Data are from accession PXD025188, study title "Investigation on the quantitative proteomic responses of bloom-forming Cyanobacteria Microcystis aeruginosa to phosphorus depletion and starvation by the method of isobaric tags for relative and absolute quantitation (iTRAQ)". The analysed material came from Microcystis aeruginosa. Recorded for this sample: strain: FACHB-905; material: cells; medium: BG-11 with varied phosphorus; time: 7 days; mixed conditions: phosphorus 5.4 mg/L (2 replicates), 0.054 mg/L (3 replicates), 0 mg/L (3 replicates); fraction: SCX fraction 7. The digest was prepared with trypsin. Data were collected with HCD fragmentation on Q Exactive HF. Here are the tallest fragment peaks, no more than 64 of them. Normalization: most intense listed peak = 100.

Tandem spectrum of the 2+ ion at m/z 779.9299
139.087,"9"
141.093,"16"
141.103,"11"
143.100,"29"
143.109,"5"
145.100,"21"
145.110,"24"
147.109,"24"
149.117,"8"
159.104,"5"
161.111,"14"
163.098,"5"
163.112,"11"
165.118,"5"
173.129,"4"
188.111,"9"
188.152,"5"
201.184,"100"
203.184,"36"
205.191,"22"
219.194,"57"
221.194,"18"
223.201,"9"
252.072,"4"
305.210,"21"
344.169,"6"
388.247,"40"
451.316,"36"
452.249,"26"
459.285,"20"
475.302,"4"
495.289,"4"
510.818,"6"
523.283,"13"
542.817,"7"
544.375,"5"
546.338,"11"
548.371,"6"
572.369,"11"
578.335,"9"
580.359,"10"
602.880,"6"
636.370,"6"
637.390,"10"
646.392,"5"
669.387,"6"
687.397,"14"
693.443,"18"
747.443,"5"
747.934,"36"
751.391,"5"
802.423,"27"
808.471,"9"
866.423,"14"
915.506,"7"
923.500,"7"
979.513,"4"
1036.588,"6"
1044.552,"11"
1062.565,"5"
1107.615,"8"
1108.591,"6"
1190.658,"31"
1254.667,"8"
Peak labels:
- y1, 451.316
- y2, 580.359
- y3, 693.443
- y4, 808.471
- y5, 923.500
- y6, 1036.588
- y7, 1107.615
- b1, 452.249
- b2, 523.283
- b3, 636.370
- b4, 751.391
- b5, 866.423
- b6, 979.513
- b2-CH4SO, 459.285
- b3-CH4SO, 572.369
- b4-CH4SO, 687.397
- b5-CH4SO, 802.423
- b6-CH4SO, 915.506
- b7-CH4SO, 1044.552
- a2, 495.289
- prec-CH4SO++, 747.934
- tag ion, 305.210
First choice: (itraq8)-M(ox)AIDDLEK(itraq8) (confidence 0.99)
Molecular formula: C53[13C]14H115N15[15N]2O22S
Calculated mass: 1557.8534 Da
Explained intensity: 33%
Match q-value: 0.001
Protein: Sulfite reductase [ferredoxin] (sir, B0JW71)
Residues: 539-546
Protein's organism: Microcystis aeruginosa
Measured neutral mass: 1557.845 Da
Order not fixed by the main ion series: none